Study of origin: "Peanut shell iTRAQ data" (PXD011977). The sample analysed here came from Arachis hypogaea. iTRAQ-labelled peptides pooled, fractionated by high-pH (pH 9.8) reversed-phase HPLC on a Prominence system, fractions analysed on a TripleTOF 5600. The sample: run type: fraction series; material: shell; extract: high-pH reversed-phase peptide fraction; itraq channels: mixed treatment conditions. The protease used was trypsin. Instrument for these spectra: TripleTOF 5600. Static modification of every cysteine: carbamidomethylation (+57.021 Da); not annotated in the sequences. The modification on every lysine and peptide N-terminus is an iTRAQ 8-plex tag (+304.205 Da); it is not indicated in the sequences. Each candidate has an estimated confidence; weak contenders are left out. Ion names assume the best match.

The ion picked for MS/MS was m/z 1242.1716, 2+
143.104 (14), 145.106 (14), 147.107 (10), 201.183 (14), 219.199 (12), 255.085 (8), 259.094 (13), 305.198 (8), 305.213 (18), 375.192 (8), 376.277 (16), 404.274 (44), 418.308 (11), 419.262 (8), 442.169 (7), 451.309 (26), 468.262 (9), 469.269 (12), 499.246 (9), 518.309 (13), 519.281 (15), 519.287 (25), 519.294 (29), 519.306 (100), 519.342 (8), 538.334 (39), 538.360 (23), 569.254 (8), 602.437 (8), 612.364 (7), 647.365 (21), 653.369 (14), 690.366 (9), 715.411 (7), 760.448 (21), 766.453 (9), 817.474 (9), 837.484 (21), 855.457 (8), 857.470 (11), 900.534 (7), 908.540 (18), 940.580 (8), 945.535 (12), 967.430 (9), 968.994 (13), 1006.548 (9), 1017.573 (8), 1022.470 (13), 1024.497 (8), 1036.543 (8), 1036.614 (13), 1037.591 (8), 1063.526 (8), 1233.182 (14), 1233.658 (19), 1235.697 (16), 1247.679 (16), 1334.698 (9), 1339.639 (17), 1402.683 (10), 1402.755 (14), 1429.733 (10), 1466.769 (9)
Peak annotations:
451.309 y1
538.360 y2
653.369 y3
766.453 y4
837.484 y5
908.540 y6
1036.614 y7
404.274 b1
519.306 b2
647.365 b3
760.448 b4
817.474 b5
1017.573 b7
1247.679 b9
1334.698 b10
1233.182 parent-H2O++
1233.658 parent-NH3++
305.213 intact tag
Peptide: VN[Deamidated]QIGTVTESIQAALDSK
Posterior probability: 0.98
Modifications: deamidation on N2; Mass error: -18.3 ppm; Matched intensity: 42%; Bonds covered: 15 of 17; Precursor neutral mass: 2482.329 Da; Residues whose order the peaks leave open: T6-V7, T8-E9